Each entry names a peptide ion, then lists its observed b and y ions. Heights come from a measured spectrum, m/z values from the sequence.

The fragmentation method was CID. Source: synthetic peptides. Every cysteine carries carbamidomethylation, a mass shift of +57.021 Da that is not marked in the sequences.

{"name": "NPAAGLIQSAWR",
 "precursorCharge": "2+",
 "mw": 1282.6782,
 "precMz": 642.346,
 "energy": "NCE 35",
 "mz_values": [212.103,283.140,354.177,361.198,411.199,432.235,437.251,465.761,501.280,519.267,524.283,536.799,585.325,637.367,647.326,760.410,765.425,852.457,873.494,923.495,930.516,1001.553,1072.590,1109.574,1169.643],
 "intensity_values": [836,1444,2050,3105,679,2047,33,93,136,4680,3879,1149,3103,44,1521,6733,3052,1509,1880,1719,10000,4680,804,1125,32],
 "ann": ["b2","b3","b4","y2","b5","y3","y7²⁺","y8²⁺","y9²⁺","y4","b6","y10²⁺","y11²⁺","b7","y5","y6","b8","b9","y7","b10","y8","y9","y10","b11","y11"]}

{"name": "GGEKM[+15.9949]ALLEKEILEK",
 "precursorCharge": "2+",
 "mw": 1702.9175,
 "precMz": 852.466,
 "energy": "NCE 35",
 "mz_values": [244.093,276.155,352.176,372.188,389.239,473.239,501.298,502.324,519.223,537.287,590.260,593.358,601.808,631.366,658.350,666.876,703.344,714.892,730.923,759.461,779.413,795.445,816.428,888.504,945.471,1001.588,1073.566,1114.672,1185.709,1202.609,1315.693,1332.744,1428.777,1460.839,1557.819],
 "intensity_values": [245,1426,59,1473,2803,7046,1045,3706,1584,427,3604,587,1440,4011,4041,2979,5928,3218,4805,7666,8481,2649,10000,6211,5850,8003,1886,4016,7563,3342,3350,3774,4365,534,1600],
 "ann": ["b3","y2","b7²⁺","b4","y3","b9²⁺","y8²⁺","y4","b5","b10²⁺","b6","y10²⁺","b11²⁺","y5","b12²⁺","y11²⁺","b7","b13²⁺","y12²⁺","y6","b14²⁺","y13²⁺","b8","y7","b9","y8","b10","y9","y10","b11","b12","y11","b13","y12","b14"]}

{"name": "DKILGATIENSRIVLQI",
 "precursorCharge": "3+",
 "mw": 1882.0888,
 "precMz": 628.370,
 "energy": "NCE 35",
 "mz_values": [235.652,244.129,260.160,264.163,350.205,357.213,371.253,373.245,406.747,470.297,471.269,472.313,528.290,536.311,571.806,585.397,592.854,598.356,643.377,649.857,678.896,699.404,706.399,707.407,741.498,755.933,812.475,812.488,828.530,876.504,884.538,941.530,942.573,1055.573,1071.616,1142.605,1184.700,1298.706,1411.790,1413.806,1623.943],
 "intensity_values": [11,69,433,4,11,115,12,1056,59,124,242,202,122,97,287,564,108,139,51,603,16,158,1519,243,123,9326,6694,6694,80,10000,20,58,94,22,27,2,4,4,1,5,1],
 "ann": ["b4²⁺","b2","y2","b5²⁺","b7²⁺","b3","y6²⁺","y3","b8²⁺","b4","b9²⁺","y4","b10²⁺","y9²⁺","b11²⁺","y5","y10²⁺","b6","y11²⁺","b12²⁺","y12²⁺","b7","b13²⁺","y13²⁺","y6","b14²⁺","b15²⁺","b8","y7","b16²⁺","y16²⁺","b9","y8","b10","y9","b11","y10","b12","b13","y13","b15"]}

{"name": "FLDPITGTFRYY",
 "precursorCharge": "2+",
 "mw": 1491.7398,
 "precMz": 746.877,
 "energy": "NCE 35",
 "mz_values": [261.160,345.145,376.187,473.239,501.246,510.761,559.287,574.809,586.324,616.801,648.314,656.340,673.343,687.371,749.362,806.383,845.440,907.431,992.509,1020.515,1117.568,1148.610,1232.595,1311.673,1345.679],
 "intensity_values": [1421,1071,4092,404,1216,152,6372,666,2141,4343,1948,4265,198,2515,73,5566,944,6230,460,549,10000,1528,4785,171,78],
 "ann": ["b2","y2","b3","b4","y3","y8²⁺","y9²⁺","b10²⁺","b5","y10²⁺","y4","b11²⁺","y11²⁺","b6","y5","y6","b8","y7","b9","y8","y9","b10","y10","b11","y11"]}

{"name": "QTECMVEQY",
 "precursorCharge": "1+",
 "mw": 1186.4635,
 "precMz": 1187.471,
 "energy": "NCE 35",
 "mz_values": [359.156,439.182,519.187,538.251,650.227,669.291,749.296,829.322,878.338,958.365,1006.397,1059.412],
 "intensity_values": [454,352,684,460,1270,587,4363,2192,5044,893,10000,145],
 "ann": ["b3","y3","b4","y4","b5","y5","b6","y6","b7","y7","b8","y8"]}

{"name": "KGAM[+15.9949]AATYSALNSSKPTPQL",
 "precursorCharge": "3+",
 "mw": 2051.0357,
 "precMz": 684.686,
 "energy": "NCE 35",
 "mz_values": [257.161,260.160,342.208,357.213,404.196,429.240,449.210,458.261,484.729,486.261,541.271,546.270,555.314,578.322,598.292,621.838,641.808,647.318,703.370,749.372,770.441,789.412,797.898,810.381,824.931,848.422,857.473,896.949,897.413,898.448,960.978,962.478,968.451,971.516,1081.535,1084.600,1155.637,1195.578,1242.669,1369.642],
 "intensity_values": [100,287,140,3267,68,63,630,134,793,491,2330,404,3142,361,2159,847,4229,970,114,7925,1591,298,539,489,552,10000,1559,1221,1183,553,2820,1572,2147,1235,787,90,134,282,30,106],
 "ann": ["b3","y2","y6²⁺","y3","b4","y8²⁺","b9²⁺","y4","b10²⁺","y9²⁺","b11²⁺","b6","y5","y11²⁺","b12²⁺","y12²⁺","b13²⁺","b7","y13²⁺","b15²⁺","y7","y15²⁺","b16²⁺","b8","y16²⁺","b17²⁺","y8","b18²⁺","b9","y17²⁺","b19²⁺","y19²⁺","b10","y9","b11","y10","y11","b12","y12","b14"]}

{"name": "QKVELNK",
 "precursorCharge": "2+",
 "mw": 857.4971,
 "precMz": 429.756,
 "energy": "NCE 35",
 "mz_values": [147.113,243.140,252.145,257.161,261.156,301.679,356.229,374.240,485.272,503.282,598.356,602.351,712.399,730.446],
 "intensity_values": [1497,908,269,3464,205,3416,601,366,131,175,137,10000,3420,2959],
 "ann": ["y1","b4²⁺","y4²⁺","b2","y2","y5²⁺","b3","y3","b4","y4","b5","y5","b6","y6"]}

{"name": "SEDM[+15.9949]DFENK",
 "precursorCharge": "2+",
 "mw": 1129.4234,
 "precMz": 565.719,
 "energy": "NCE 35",
 "mz_values": [217.082,261.156,332.109,390.198,400.168,457.682,479.144,522.203,537.267,594.171,652.294,741.240,799.329,870.282,914.356,984.325,1043.399],
 "intensity_values": [2109,1663,796,1405,76,2390,1044,435,1627,1005,1921,1230,1560,1488,10000,611,13],
 "ann": ["b2","y2","b3","y3","y6²⁺","y7²⁺","b4","y8²⁺","y4","b5","y5","b6","y6","b7","y7","b8","y8"]}

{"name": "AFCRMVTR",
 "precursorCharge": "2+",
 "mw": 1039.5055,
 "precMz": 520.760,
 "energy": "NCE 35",
 "mz_values": [175.119,219.113,268.126,276.167,331.692,375.235,379.143,383.180,411.707,485.241,506.276,535.245,662.377,666.285,765.353,822.407,866.401],
 "intensity_values": [4675,1041,274,2842,1384,2778,1681,255,2939,2815,10000,1396,1105,1495,5215,2559,5820],
 "ann": ["y1","b2","b4²⁺","y2","y5²⁺","y3","b3","b6²⁺","y6²⁺","y7²⁺","y4","b4","y5","b5","b6","y6","b7"]}